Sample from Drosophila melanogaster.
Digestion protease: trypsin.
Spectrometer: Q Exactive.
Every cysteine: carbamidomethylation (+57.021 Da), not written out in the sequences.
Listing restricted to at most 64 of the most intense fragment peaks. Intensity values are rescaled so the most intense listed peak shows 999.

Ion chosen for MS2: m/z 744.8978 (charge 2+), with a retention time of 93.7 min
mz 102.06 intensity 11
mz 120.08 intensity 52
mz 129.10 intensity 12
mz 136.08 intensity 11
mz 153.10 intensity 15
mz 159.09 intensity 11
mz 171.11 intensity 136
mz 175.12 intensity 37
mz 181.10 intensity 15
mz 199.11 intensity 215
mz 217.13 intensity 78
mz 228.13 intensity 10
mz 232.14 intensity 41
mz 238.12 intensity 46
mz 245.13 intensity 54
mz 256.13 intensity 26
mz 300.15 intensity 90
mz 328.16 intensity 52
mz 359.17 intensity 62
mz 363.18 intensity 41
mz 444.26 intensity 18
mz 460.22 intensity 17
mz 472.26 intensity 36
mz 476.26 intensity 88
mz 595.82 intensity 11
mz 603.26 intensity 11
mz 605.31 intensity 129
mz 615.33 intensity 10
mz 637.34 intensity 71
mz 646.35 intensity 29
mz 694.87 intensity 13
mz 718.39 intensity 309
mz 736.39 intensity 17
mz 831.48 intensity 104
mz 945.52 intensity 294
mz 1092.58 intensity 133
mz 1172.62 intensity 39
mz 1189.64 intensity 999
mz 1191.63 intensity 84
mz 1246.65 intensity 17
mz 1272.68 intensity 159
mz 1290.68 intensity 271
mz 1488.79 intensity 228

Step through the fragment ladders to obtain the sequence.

For precursor m/z 744.8978 and charge 2+: neutral mass 1487.781 Da.

Reading the y ions from the C-terminus, with water plus a proton (19.018) as the start:
y1 175.12: +156.10 = R
y2 232.14: +57.02 = G
y3 363.18: +131.04 = M
y4 476.26: +113.08 = L/I
y5 605.31: +129.05 = E
y6 718.39: +113.08 = L/I
y7 831.48: +113.09 = L/I
y8 945.52: +114.04 = N
y9 1092.58: +147.06 = F
y10 1189.64: +97.06 = P
y11 1290.68: +101.04 = T
Step from the final y ion to the whole peptide (MH+): 198.11 = a gap that may be P + T (this step gives no order)

Beginning at a proton (1.007), read the b ions from the N-terminus:
b2 199.11: +198.10 = a gap that may be P + T (this step gives no order)
b3 300.15: +101.04 = T

Sequence with mass gaps: <gap 198.10>TPFNLLELMGR. L = Leu or Ile.

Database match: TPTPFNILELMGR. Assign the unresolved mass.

- TP: calculated 198.100, observed 198.10
Total: 1487.781 Da calculated, 1487.781 Da from the precursor.

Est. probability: 0.99
Peak labels:
1189.64: y10
718.39: y6
945.52: y8
1290.68: y11
1488.79: precursor
199.11: b2
1272.68: y11-H2O
171.11: a2
1092.58: y9
605.31: y5
831.48: y7
300.15: b3
476.26: y4
217.13: internal-PF-CO
359.17: internal-PFN
245.13: internal-PF
120.08: imm. F
232.14: y2
363.18: y3
1172.62: y10-NH3
175.12: y1
472.26: internal-PFNI
460.22: internal-TPFN
736.39: precursor-NH3++
181.10: b2-H2O
102.06: imm. E
228.13: internal-NI